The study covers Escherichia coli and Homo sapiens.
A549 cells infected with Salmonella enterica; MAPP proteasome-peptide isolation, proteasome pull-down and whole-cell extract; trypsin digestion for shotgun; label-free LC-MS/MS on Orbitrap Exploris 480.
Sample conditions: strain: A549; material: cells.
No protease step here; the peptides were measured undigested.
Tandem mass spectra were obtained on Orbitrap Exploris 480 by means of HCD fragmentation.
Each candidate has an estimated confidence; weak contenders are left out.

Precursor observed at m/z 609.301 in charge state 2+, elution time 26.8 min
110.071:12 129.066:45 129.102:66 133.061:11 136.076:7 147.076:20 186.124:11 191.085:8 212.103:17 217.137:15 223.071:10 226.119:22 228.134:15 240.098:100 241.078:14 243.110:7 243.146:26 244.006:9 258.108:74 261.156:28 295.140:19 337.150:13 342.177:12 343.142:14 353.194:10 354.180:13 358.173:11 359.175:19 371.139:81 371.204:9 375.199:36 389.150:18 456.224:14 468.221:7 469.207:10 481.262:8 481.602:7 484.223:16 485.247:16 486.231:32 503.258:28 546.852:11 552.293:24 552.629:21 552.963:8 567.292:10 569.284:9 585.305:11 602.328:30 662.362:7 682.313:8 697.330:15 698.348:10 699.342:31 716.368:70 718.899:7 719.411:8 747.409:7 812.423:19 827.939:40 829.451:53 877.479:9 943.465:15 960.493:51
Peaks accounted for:
- 133.061: y1
- 261.156: y2
- 375.199: y3
- 503.258: y4
- 602.328: y5
- 716.368: y6
- 829.451: y7
- 960.493: y8
- 258.108: b2
- 389.150: b3
- 243.146: y2-H2O
- 358.173: y3-NH3
- 485.247: y4-H2O
- 486.231: y4-NH3
- 585.305: y5-NH3
- 699.342: y6-NH3
- 812.423: y7-NH3
- 943.465: y8-NH3
- 240.098: b2-H2O
- 371.139: b3-H2O
- 484.223: b4-H2O
- 697.330: b6-H2O
- 228.134: int LN
- 243.110: int QN
- 342.177: int NVQ
- 359.175: int MLN
- 371.204: int QNK
- 456.224: int NVQN
Rank 1: EQMLNVQNKN - high
Mods: none | Chemical formula: C49H84N16O18S | Calculated mass: 1216.5870 Da | Share of listed intensity explained: 61% | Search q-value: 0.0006 | Neutral mass: 1216.587 Da